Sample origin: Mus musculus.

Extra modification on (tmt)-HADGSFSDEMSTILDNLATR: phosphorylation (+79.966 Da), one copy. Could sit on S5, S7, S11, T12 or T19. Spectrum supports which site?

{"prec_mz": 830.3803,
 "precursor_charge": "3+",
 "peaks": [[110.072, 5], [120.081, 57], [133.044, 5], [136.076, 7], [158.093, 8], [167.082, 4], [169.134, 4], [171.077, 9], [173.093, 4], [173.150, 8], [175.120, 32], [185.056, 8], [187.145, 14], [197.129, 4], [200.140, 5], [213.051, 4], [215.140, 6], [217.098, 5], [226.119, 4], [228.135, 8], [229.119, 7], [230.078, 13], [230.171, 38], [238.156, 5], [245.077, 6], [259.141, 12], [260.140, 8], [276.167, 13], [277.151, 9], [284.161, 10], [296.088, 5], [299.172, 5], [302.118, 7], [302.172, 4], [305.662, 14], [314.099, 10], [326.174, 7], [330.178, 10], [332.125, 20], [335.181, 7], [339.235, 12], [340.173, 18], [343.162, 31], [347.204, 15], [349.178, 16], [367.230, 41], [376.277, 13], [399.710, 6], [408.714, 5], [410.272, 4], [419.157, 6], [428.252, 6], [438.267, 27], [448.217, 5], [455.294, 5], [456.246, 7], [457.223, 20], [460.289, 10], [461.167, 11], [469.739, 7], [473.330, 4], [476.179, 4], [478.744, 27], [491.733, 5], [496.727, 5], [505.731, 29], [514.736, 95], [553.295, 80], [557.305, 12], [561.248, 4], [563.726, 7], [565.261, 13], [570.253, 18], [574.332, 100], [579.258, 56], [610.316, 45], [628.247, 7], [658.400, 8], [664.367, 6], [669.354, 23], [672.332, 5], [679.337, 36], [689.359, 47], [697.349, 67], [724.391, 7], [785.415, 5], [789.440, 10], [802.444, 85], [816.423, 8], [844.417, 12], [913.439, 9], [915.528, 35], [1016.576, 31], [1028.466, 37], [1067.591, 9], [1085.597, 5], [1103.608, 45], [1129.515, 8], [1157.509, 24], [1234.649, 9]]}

Putting the modification on S7 matches b5^2+ at 349.178, b5 at 697.349 and b6 at 844.417; putting it on S5 does not. There is a fit between b9^2+ at 628.247, y10 at 1103.608 and y11 at 1234.649 and S7, and none between b9^2+ at 628.247, y10 at 1103.608 and y11 at 1234.649 and S11. y9 at 1016.576, y10 at 1103.608 and y11 at 1234.649 can be explained by S7 but not by T12. The modification resides on S7; written in full, (tmt)-HADGSFS(ph)DEMSTILDNLATR.

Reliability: 99%
What each peak is: 574.332 y5 | 514.736 b8-H3PO4^2+ | 802.444 y7 | 553.295 b3 | 697.349 b5 | 120.081 imm F | 579.258 b9-H3PO4^2+ | 689.359 y6 | 1103.608 y10 | 610.316 b4 | 367.230 b1 | 230.171 intact tag | 1028.466 b8-H3PO4 | 679.337 b5-H2O | 915.528 y8 | 175.120 y1 | 343.162 int. LDN | 1016.576 y9 | 438.267 b2 | 1157.509 b9-H3PO4 | 669.354 a5 | 457.223 b7-H3PO4^2+ | 340.173 b5-H2O^2+ | 349.178 b5^2+ | 347.204 y3 | 305.662 b4^2+ | 187.145 int. TI-CO | 230.078 int. DN | 276.167 y2 | 259.141 y2-NH3 | 339.235 a1 | 844.417 b6 | 557.305 y5-NH3 | 460.289 y4 | 284.161 int. STI-H2O | 330.178 y3-NH3 | 1234.649 y11 | 913.439 b7-H3PO4 | 277.151 b3^2+ | 228.135 int. NL | 816.423 a6 | 158.093 y1-NH3 | 456.246 int. ILDN | 628.247 b9^2+ | 563.726 b8^2+ | 229.119 int. LD | 245.077 int. DE | 215.140 int. TI | 110.072 imm H | 200.140 int. NL-CO | 672.332 y6-NH3 | 1085.597 y10-H2O | 785.415 y7-NH3 | 299.172 int. NLA | 410.272 a2 | 173.093 int. AT | 197.129 int. TI-H2O | 302.172 int. STI